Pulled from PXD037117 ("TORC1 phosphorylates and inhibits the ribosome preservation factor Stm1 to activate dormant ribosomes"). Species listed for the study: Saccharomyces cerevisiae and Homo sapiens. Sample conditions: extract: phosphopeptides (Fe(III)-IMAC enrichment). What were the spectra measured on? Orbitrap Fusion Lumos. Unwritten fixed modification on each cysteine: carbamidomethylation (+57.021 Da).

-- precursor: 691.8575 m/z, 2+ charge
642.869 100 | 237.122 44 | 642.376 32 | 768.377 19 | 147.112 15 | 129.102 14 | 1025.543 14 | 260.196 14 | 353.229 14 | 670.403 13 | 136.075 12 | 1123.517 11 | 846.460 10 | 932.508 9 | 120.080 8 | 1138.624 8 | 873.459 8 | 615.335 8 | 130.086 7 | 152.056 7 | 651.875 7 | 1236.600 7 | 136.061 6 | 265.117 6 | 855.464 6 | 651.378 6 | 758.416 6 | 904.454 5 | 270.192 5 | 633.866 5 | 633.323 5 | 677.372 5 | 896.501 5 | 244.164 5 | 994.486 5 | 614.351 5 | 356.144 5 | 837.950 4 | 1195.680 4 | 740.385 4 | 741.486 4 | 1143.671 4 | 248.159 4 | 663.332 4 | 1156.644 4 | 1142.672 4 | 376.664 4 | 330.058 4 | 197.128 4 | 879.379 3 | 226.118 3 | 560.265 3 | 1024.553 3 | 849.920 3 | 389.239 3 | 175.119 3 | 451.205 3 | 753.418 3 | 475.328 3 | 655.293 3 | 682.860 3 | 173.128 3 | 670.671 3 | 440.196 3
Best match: no peptide assigned
Neutral mass: 1381.700 Da